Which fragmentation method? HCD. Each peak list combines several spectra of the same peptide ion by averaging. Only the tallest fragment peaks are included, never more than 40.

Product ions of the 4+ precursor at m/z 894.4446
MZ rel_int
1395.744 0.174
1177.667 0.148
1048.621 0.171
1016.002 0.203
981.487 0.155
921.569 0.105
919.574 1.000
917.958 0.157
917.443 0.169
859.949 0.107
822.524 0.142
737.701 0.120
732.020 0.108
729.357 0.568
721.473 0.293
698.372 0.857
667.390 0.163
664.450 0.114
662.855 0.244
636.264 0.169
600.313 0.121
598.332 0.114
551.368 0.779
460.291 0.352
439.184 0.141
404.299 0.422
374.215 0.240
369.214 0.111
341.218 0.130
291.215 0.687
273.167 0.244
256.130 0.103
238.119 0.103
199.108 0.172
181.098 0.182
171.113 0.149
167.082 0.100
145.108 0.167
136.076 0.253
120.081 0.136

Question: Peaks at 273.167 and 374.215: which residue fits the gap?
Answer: The spacing of 101.048 matches threonine (T), whose residue mass is 101.048.

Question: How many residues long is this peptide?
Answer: The peptide has 28 residues.

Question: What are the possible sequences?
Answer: [iTRAQ4plex]-QTPEEPPK[iTRAQ4plex]EAPPEDQS[Phospho]PTAEEPTGIFLK[iTRAQ4plex]
Match confidence: probable, 95%

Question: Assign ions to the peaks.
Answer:
y1	291.215
y2	404.299
y3	551.368
y4	664.450
y5	721.473
y6	822.524
y7	919.574
y7 2+	460.291
y8	1048.621
y9	1177.667
b1	273.167
b2	374.215
b4	600.313
b5	729.357
b8 2+	598.332
b9 2+	662.855
b10	1395.744
b10 2+	698.372
b13 2+	859.949
b15 2+	981.487
b16-H3PO4 2+	1016.002
internal-GI	171.113
internal-TP-H2O	181.098
internal-TP	199.108
internal-PTG-H2O	238.119
internal-PTG	256.130
internal-PTGI	369.214
internal-PPED	439.184
internal-PPK[iTRAQ4plex]EA	667.390
Imm-F	120.081
intact tag	145.108

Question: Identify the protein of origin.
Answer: Myosin-binding protein C, fast-type (Mybpc2, Q5XKE0), residues 25 to 52.